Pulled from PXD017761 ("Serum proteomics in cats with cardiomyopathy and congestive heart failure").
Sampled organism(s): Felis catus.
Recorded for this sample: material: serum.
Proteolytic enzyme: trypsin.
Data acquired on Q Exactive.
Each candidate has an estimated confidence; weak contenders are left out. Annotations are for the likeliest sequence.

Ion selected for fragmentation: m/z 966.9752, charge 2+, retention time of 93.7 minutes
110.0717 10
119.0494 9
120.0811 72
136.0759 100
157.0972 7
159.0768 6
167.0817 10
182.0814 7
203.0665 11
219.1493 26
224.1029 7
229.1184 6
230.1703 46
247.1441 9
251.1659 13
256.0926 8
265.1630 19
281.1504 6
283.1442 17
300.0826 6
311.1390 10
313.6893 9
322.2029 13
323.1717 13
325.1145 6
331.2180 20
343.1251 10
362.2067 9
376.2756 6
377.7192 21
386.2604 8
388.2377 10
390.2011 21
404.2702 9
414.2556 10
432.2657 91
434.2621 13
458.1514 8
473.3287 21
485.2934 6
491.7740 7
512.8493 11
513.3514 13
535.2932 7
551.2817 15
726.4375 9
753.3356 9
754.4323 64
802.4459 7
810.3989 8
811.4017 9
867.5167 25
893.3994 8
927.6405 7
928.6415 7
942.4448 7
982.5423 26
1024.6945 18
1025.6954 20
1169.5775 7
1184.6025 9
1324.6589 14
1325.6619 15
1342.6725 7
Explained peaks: 182.0814: y1; 281.1504: y2; 331.2180: b1; 432.2657: b2; 754.4323: b5; 867.5167: b6; 982.5423: b7; 1184.6025: b9; 1342.6725: b11; 414.2556: b2-H2O; 1324.6589: b11-H2O; 404.2702: a2; 726.4375: a5; 159.0768: internal GT; 203.0665: internal DS; 219.1493: internal FV-CO; 229.1184: internal LD; 247.1441: internal FV; 283.1442: internal YF-CO; 311.1390: internal YF; 323.1717: internal PPQ; 551.2817: internal PPQLD; 120.0811: immonium F; 136.0759: immonium Y; 230.1703: tag ion; 1325.6619: b11-H2O iso1
Peptide: (+229.16)-TTPPQLDSDGTYFVY
Est. probability: 99%
Modifications: a TMT 6/10/11-plex tag on the N-terminus
Molecular formula: C86[13C]4H130N17[15N]O29
Calculated mass: 1931.9356 Da
Mass error: +0.1 ppm
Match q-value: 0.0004
Observed mass: 1931.936 Da
Residues whose order the peaks leave open: P3-Q5, S8-D9, G10-T11, Y12-F13